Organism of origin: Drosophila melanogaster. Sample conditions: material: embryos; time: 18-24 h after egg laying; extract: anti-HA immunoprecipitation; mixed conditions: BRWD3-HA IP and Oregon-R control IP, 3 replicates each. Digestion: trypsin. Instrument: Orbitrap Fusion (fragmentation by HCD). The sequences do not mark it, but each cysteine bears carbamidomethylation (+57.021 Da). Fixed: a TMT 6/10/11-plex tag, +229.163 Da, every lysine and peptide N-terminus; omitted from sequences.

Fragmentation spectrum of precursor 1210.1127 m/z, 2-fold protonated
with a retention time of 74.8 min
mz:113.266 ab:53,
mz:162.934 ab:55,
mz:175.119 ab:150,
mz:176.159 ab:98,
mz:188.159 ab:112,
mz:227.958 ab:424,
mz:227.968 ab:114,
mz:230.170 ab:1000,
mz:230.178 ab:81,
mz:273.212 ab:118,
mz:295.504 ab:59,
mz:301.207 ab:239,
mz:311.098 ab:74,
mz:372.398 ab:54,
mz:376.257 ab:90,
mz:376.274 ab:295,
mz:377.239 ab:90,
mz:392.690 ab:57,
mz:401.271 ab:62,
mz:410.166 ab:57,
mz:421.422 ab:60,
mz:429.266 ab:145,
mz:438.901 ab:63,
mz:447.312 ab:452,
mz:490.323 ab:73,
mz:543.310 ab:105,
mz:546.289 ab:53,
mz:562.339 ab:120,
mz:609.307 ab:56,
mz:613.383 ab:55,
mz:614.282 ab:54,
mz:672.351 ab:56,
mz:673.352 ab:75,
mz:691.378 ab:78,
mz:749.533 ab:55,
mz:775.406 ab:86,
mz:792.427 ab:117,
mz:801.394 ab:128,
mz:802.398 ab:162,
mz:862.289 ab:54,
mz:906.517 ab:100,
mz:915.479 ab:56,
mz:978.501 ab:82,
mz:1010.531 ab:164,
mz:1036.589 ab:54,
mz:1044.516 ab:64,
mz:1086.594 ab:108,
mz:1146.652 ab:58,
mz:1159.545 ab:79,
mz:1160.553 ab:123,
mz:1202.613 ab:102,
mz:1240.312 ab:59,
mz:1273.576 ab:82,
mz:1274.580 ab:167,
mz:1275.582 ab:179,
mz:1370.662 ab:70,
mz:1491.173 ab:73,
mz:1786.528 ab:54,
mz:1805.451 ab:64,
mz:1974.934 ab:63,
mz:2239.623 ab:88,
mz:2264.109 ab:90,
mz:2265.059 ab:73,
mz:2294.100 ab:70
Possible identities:
1) AQNEELEDDLQLTEDAK 99%
Mods: only the fixed ones; Formula: C96[13C]8H169N23[15N]2O40; Intensity explained: 42%; Backbone bonds with an ion: 11 of 16
Ion assignments:
mz:113.266 ab:53 [unassigned],
mz:162.934 ab:55 [unassigned],
mz:175.119 ab:150 [unassigned],
mz:176.159 ab:98 [unassigned],
mz:188.159 ab:112 [unassigned],
mz:227.958 ab:424 [unassigned],
mz:227.968 ab:114 [unassigned],
mz:230.170 ab:1000 [tag ion],
mz:230.178 ab:81 [unassigned],
mz:273.212 ab:118 [a1],
mz:295.504 ab:59 [unassigned],
mz:301.207 ab:239 [b1],
mz:311.098 ab:74 [unassigned],
mz:372.398 ab:54 [unassigned],
mz:376.257 ab:90 [unassigned],
mz:376.274 ab:295 [y1],
mz:377.239 ab:90 [unassigned],
mz:392.690 ab:57 [unassigned],
mz:401.271 ab:62 [a2],
mz:410.166 ab:57 [unassigned],
mz:421.422 ab:60 [unassigned],
mz:429.266 ab:145 [b2],
mz:438.901 ab:63 [unassigned],
mz:447.312 ab:452 [y2],
mz:490.323 ab:73 [unassigned],
mz:543.310 ab:105 [b3],
mz:546.289 ab:53 [unassigned],
mz:562.339 ab:120 [y3],
mz:609.307 ab:56 [unassigned],
mz:613.383 ab:55 [unassigned],
mz:614.282 ab:54 [unassigned],
mz:672.351 ab:56 [b4],
mz:673.352 ab:75 [unassigned],
mz:691.378 ab:78 [y4],
mz:749.533 ab:55 [unassigned],
mz:775.406 ab:86 [y5-NH3],
mz:792.427 ab:117 [y5],
mz:801.394 ab:128 [b5],
mz:802.398 ab:162 [unassigned],
mz:862.289 ab:54 [unassigned],
mz:906.517 ab:100 [unassigned],
mz:915.479 ab:56 [unassigned],
mz:978.501 ab:82 [unassigned],
mz:1010.531 ab:164 [unassigned],
mz:1036.589 ab:54 [unassigned],
mz:1044.516 ab:64 [unassigned],
mz:1086.594 ab:108 [unassigned],
mz:1146.652 ab:58 [y8],
mz:1159.545 ab:79 [unassigned],
mz:1160.553 ab:123 [unassigned],
mz:1202.613 ab:102 [unassigned],
mz:1240.312 ab:59 [unassigned],
mz:1273.576 ab:82 [b9],
mz:1274.580 ab:167 [unassigned],
mz:1275.582 ab:179 [unassigned],
mz:1370.662 ab:70 [unassigned],
mz:1491.173 ab:73 [unassigned],
mz:1786.528 ab:54 [unassigned],
mz:1805.451 ab:64 [unassigned],
mz:1974.934 ab:63 [unassigned],
mz:2239.623 ab:88 [unassigned],
mz:2264.109 ab:90 [unassigned],
mz:2265.059 ab:73 [unassigned],
mz:2294.100 ab:70 [unassigned]